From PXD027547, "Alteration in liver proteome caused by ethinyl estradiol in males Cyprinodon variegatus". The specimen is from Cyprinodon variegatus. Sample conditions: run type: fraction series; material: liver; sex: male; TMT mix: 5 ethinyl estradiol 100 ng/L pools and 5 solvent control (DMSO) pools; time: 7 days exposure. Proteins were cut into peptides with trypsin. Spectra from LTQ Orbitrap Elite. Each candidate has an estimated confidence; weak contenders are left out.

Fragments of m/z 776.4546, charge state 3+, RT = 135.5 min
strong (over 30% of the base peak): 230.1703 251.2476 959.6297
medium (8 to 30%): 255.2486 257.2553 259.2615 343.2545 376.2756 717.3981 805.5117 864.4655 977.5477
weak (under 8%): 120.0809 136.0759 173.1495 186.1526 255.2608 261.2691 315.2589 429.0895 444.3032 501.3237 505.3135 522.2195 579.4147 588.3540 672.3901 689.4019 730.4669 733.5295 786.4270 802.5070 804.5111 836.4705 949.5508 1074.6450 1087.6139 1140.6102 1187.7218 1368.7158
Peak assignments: 120.08 [immonium F], 136.08 [immonium Y], 230.17 [whole tag], 315.26 [a1], 343.25 [b1], 376.28 [y1], 444.30 [b2], 501.32 [b3], 588.35 [b4], 689.40 [a5], 717.40 [b5], 733.53 [y2], 836.47 [a6], 864.47 [b6], 949.55 [a7], 959.63 [y4], 977.55 [b7], 1074.65 [y5], 1140.61 [b8], 1187.72 [y6], 1368.72 [b10]
Candidate sequences:
1. [+229.1629]-LTGSEFLYIDPEK[+229.1629]K[+229.1629] (prob. 0.99)
Modifications: a TMT 6/10/11-plex tag on the N-terminus, a TMT 6/10/11-plex tag on K13 and a TMT 6/10/11-plex tag on K14
Elemental formula: C100[13C]12H178N19[15N]3O30
Precursor mass error: +1.2 ppm
Share of listed intensity explained: 52%
Measured neutral mass: 2326.342 Da
Order not fixed by the main ion series: P11-E12